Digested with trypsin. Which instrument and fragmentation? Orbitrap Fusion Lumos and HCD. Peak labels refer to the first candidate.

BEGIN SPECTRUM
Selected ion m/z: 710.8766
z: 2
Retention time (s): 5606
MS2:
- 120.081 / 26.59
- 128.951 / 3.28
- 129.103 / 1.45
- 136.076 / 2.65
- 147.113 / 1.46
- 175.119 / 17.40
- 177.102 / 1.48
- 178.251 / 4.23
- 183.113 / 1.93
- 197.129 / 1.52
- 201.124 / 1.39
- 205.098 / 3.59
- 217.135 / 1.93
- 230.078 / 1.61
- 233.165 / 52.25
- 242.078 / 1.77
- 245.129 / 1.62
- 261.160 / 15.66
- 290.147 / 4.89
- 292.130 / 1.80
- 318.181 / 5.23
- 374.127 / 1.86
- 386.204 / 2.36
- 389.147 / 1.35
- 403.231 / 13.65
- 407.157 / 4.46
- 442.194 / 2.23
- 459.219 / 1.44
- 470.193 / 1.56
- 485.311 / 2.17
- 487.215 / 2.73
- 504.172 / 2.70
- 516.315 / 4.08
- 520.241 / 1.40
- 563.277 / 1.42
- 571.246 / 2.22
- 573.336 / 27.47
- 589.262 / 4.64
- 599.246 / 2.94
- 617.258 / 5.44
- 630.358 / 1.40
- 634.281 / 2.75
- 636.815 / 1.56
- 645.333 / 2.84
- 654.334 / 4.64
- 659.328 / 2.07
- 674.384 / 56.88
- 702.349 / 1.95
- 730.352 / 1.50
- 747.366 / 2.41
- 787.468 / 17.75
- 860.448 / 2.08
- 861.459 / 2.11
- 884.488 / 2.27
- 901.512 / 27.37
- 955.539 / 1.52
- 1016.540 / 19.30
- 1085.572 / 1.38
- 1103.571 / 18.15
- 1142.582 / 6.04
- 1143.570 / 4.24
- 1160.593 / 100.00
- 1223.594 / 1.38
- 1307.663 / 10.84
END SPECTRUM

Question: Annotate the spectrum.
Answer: 175.12: y1 +R | 290.15: y2 +D | 403.23: y3 +L | 516.32: y4 +I | 573.34: y5 +G | 674.38: y6 +T | 787.47: y7 +L | 901.51: y8 +N | 1016.54: y9 +D | 1103.57: y10 +S | 1160.59: y11 +G | 1307.66: y12 +F | 654.33: y12^2 | 261.16: b2 +LF | 318.18: b3 +G | 520.24: b5 +SD | 634.28: b6 +N | 747.37: b7 +L | 386.20: y3-NH3 | 884.49: y8-NH3 | 1142.58: y11-H2O | 1143.57: y11-NH3 | 645.33: y12-H2O^2 | 617.26: b6-NH3 | 233.17: a2 | 177.10: int FG-CO | 205.10: int FG | 230.08: int DN | 292.13: int FGS | 407.16: int FGSD | 120.08: immonium F

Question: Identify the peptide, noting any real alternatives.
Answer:
1) LFGSDNLTGILDR (high)

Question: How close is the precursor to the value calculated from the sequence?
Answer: Theory gives m/z 710.8752; the error is then +2.0 ppm.

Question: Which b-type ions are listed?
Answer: b2, b3, b5, b6 and b7.

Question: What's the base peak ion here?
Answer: At m/z 1160.593: y11, corresponding to the last 11 residues (GSDNLTGILDR), charge 1+.